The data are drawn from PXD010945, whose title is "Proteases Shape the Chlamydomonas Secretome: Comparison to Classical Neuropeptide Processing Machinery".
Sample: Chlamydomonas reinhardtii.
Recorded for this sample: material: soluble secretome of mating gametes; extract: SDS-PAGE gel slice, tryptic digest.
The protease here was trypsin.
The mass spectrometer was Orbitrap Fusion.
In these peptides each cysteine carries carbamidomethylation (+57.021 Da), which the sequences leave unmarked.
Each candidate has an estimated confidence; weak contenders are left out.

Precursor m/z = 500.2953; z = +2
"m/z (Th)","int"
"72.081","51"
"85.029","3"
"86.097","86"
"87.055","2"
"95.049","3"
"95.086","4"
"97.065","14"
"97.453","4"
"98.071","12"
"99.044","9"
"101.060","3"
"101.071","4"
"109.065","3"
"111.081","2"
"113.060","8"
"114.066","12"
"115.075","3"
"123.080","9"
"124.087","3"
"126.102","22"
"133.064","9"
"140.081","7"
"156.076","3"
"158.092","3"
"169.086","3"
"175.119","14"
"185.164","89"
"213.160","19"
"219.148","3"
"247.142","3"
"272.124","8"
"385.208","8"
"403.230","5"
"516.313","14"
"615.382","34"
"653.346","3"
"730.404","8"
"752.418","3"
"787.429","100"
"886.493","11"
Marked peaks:
- 72.081: imm. V
- 86.097: imm. L/I
- 158.092: y1-17
- 175.119: y1
- 185.164: a2
- 213.160: b2
- 272.124: int. VGD
- 385.208: b4
- 403.230: y3
- 516.313: y4
- 615.382: y5
- 730.404: y6
- 787.429: y7
- 886.493: y8
Rank 1: LVGDVLVER
Probability: 99%
Chemical formula: C44H78N12O14 | Cleavages seen: 7 of 8 | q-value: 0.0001 | Protein: Prefoldin subunit 2 (CHLRE_07g342250v5, A0A2K3DKL0) | Species: Chlamydomonas reinhardtii | Precursor neutral mass: 998.576 Da | Order not fixed by the main ion series: V7-E8